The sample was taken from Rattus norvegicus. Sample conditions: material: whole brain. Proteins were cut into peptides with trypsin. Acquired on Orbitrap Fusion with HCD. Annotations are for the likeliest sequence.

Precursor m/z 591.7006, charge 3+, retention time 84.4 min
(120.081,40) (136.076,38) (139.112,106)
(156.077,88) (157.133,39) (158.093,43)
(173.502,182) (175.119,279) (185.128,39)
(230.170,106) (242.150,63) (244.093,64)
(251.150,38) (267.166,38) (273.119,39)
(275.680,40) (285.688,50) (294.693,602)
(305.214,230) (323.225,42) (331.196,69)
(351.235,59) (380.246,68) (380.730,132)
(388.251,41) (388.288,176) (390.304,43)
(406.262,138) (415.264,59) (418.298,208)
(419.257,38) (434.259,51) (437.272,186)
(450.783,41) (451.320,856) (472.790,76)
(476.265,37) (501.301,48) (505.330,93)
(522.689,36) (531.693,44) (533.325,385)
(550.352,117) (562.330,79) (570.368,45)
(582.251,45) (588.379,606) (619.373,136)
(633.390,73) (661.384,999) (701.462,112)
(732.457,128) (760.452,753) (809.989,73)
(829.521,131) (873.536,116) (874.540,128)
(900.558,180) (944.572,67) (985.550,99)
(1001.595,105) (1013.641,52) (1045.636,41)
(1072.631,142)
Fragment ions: 157.133 = int. IA-CO, 185.128 = int. IA, 242.150 = int. IAG, 244.093 = int. DQ, 251.150 = int. IH, 294.693 = y2^2, 305.214 = intact tag, 351.235 = y3^2, 390.304 = a1, 415.264 = y5^2, 418.298 = b1, 450.783 = y6^2, 451.320 = y1, 505.330 = a2, 533.325 = b2, 570.368 = y2-H2O, 588.379 = y2, 633.390 = a3, 661.384 = b3, 701.462 = y3, 732.457 = a4, 760.452 = b4, 829.521 = y5, 873.536 = b5, 874.540 = b5 isotope, 900.558 = y6, 944.572 = b6, 1001.595 = b7, 1013.641 = y7, 1072.631 = b8
First choice: (+304.21)-LDQVIAGAIHK(+304.21)
Est. probability: 99%
Alternatives: -
Mods: a TMTpro tag on the N-terminus and a TMTpro tag on K11
Molecular formula: C68[13C]14H139N17[15N]4O21
Precursor mass error: -0.3 ppm
Share of listed intensity explained: 70%
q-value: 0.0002
Precursor neutral mass: 1772.080 Da